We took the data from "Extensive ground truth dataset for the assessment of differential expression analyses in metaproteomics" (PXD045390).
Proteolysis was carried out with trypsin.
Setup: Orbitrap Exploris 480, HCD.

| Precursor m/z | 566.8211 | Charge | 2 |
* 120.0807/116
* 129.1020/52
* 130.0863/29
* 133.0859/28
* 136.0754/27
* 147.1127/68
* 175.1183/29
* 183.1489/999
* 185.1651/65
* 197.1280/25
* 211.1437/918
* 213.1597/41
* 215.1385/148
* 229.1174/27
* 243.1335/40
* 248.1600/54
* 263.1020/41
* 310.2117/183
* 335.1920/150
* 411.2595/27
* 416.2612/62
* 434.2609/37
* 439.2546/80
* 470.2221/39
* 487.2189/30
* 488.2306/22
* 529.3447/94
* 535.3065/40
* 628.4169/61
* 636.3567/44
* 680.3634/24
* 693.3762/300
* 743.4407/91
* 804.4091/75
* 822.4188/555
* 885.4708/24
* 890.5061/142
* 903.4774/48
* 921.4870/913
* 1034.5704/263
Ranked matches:
1. EIFDVILQR: probable
Modified residues: none
Elemental formula: C52H85N13O15
Theoretical neutral mass: 1131.6288 Da
Mass error: -1.0 ppm
Share of listed intensity explained: 14%
Bonds covered: 6 of 8
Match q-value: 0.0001
Order not fixed by the main ion series: E1-I2, L7-Q8
Interpreted peaks: 215.1385 -> a2, 890.5061 -> y7, 120.0807 -> Imm-F, 529.3447 -> y4, 743.4407 -> y6, 416.2612 -> y3, 628.4169 -> y5, 243.1335 -> b2, 487.2189 -> b4-H2O, 175.1183 -> y1